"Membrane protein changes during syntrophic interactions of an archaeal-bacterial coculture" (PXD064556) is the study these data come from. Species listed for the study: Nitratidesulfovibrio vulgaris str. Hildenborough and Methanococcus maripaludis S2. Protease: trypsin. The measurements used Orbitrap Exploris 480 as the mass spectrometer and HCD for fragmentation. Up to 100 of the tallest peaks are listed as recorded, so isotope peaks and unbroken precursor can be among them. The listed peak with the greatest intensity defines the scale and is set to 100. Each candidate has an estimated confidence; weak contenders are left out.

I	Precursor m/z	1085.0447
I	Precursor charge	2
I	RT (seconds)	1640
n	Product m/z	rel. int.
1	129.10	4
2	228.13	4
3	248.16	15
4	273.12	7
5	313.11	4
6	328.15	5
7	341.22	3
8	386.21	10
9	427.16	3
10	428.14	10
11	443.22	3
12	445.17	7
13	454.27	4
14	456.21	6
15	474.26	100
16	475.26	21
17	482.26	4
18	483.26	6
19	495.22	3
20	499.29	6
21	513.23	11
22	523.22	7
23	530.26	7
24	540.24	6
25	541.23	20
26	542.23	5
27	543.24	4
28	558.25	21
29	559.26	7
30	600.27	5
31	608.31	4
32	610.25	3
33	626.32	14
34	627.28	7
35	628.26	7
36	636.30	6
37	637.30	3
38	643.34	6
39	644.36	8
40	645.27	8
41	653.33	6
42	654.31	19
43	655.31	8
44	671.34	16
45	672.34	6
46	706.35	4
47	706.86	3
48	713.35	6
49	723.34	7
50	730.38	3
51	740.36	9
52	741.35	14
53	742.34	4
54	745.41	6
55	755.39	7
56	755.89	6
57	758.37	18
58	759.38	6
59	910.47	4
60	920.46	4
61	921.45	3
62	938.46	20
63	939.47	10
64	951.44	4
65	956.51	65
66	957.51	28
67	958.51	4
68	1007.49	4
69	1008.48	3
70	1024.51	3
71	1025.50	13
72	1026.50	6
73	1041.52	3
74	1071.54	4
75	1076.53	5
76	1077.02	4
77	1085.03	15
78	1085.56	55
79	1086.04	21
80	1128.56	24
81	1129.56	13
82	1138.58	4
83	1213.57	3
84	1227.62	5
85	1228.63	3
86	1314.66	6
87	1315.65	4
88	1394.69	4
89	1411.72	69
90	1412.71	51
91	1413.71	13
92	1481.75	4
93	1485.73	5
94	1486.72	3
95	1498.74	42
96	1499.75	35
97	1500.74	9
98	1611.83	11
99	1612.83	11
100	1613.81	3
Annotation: y_2 at 248.16, y_4 at 474.26, y_6 at 644.36, y_7 at 745.41, y_9 at 956.51, y_10 at 1071.54, y_11 at 1128.56, y_12 at 1227.62, y_13 at 1314.66, y_14 at 1411.72, y_14++ at 706.35, y_15 at 1498.74, y_16 at 1611.83, b_5 at 445.17, b_6 at 558.25, b_7 at 671.34, b_8 at 758.37, b_11 at 1041.52, b_13 at 1213.57, y_1-H2O at 129.10, y_14-NH3 at 1394.69, b_4-H2O at 313.11, b_5-H2O at 427.16, b_5-NH3 at 428.14, b_6-H2O at 540.24, b_6-NH3 at 541.23, b_7-H2O at 653.33, b_7-NH3 at 654.31, b_8-H2O at 740.36, b_8-NH3 at 741.35, b_11-NH3 at 1024.51, a_6 at 530.26, a_7 at 643.34, a_8 at 730.38, p-NH3++ at 1076.53, NL internal at 228.13, SAN internal at 273.12, PET internal at 328.15, SANL internal at 386.21, y_4 isotope at 475.26, b_6-NH3 isotope at 542.23, b_6 isotope at 559.26, b_7-NH3 isotope at 655.31, b_7 isotope at 672.34, y_14++ isotope at 706.86, b_8 isotope at 759.38, y_9 isotope at 957.51, y_9 2nd isotope at 958.51, y_11 isotope at 1129.56, y_12 isotope at 1228.63, y_14 isotope at 1412.71, y_14 2nd isotope at 1413.71, y_15 isotope at 1499.75, y_15 2nd isotope at 1500.74, y_16 isotope at 1612.83
Likeliest peptide: GDSANLLSPSVGDPNTGIPETK, near certain
Modifications: none
Molecular formula: C91H149N25O36
Calculated monoisotopic mass: 2168.0597 Da
Precursor mass error: +7.0 ppm
Explained intensity: 71%
Cleavages seen: 13 of 21
Source protein: Formate dehydrogenase, alpha subunit, selenocysteine-containing (fdnG-2, Q728X0)
Taxon: Nitratidesulfovibrio vulgaris